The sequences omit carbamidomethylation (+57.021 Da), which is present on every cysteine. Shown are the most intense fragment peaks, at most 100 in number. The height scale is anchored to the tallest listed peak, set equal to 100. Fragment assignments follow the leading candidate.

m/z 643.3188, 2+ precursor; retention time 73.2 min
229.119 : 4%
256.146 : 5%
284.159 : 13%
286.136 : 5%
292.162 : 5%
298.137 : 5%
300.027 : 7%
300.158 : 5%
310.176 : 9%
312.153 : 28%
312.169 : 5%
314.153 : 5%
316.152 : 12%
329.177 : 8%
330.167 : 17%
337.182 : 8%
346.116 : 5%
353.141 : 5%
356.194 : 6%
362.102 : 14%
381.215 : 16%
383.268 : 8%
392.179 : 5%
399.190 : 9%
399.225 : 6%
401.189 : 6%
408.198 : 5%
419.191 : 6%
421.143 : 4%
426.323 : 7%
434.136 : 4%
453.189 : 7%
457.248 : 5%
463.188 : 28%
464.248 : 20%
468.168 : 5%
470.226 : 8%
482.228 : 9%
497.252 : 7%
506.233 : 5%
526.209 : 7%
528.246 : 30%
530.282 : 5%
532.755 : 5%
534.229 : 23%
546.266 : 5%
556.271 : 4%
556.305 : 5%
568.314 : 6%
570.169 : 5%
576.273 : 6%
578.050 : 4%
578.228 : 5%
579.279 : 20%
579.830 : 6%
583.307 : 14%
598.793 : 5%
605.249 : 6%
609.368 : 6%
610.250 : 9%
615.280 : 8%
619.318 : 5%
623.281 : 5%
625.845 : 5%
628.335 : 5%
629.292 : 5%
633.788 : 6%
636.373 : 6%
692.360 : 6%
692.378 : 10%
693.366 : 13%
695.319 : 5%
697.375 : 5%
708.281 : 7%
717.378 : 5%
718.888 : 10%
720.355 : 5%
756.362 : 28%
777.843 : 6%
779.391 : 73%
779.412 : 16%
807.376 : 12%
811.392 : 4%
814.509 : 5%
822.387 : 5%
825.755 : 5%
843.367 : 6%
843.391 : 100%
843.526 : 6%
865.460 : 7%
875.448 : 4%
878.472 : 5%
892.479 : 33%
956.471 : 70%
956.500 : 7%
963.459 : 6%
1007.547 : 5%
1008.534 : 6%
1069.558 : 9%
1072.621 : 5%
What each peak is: 310.176 -> y2, 381.215 -> y3, 528.246 -> y4, 756.362 -> y6, 843.391 -> y7, 956.471 -> y8, 1069.558 -> y9, 330.167 -> b3, 530.282 -> b5, 464.248 -> y4-64, 579.279 -> y5-64, 692.360 -> y6-64, 779.391 -> y7-64, 892.479 -> y8-64, 470.226 -> y8-17^2+, 312.153 -> b3-18, 316.152 -> internal-SLD, 463.188 -> internal-SLDM[+15.9949]
Sequence: DTLLSLDM[+15.9949]AYK - 0.99
Modified residues: oxidation on M8 | Molecular formula: C56H92N12O20S | Monoisotopic mass: 1284.6272 Da | Share of listed intensity explained: 49% | Stretches of unproven order: D1-T2, L6-D7, Y10-K11

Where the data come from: The sample derives from Schizosaccharomyces pombe 927. Sample details: material: mitochondria; extract: anti-cMyc immunoprecipitate. The digestion used trypsin. Spectra from timsTOF Pro.